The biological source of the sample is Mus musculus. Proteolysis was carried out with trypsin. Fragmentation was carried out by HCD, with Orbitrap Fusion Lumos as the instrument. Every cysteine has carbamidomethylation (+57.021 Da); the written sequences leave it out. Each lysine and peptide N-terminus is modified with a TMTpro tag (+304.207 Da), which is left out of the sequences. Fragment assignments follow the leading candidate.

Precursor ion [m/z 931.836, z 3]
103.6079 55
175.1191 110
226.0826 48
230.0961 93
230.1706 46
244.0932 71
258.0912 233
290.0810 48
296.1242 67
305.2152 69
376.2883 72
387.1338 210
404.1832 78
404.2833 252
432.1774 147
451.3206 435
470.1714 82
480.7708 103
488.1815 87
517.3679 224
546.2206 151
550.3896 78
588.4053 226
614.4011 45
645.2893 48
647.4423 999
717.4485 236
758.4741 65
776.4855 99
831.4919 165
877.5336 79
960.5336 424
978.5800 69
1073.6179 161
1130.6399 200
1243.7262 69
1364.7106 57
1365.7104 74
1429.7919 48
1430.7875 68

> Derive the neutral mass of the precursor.
Computed: 2792.486 Da. Method: (m/z − 1.00728) × 3.

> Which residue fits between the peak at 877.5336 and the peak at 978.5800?
With a residue mass of 101.0477, threonine (T) matches the gap of 101.0464.

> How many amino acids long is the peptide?
Peptide length = 20 residues.

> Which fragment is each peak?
{"451.32": "y1 +K", "550.39": "y2 +V", "647.44": "y3 +P", "776.49": "y4 +E", "877.53": "y5 +T", "978.58": "y6 +T", "1364.71": "y9 +PCE", "404.28": "b1 +V", "517.37": "b2 +L", "588.41": "b3 +A", "717.45": "b4 +E", "831.49": "b5 +N", "960.53": "b6 +E", "1073.62": "b7 +I", "1130.64": "b8 +G", "1243.73": "b9 +I", "1429.79": "b11 +GE", "758.47": "y4-H2O", "376.29": "a1", "226.08": "internal EN-H2O", "230.10": "internal PC-CO", "244.09": "internal EN", "258.09": "internal PC", "290.08": "internal CE", "387.13": "internal EPC", "488.18": "internal PCET", "305.22": "intact tag", "1365.71": "y9 13C", "1430.79": "b11 13C"}

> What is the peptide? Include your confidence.
1) VLAENEIGIGEPCETTEPVK (99%)

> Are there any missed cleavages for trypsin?
None present.

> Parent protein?
Titin (Ttn, A2ASS6), residues 29228 to 29247.

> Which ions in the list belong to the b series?
b1, b2, b3, b4, b5, b6, b7, b8, b9 and b11.

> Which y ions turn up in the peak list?
y1, y2, y3, y4, y5, y6 and y9.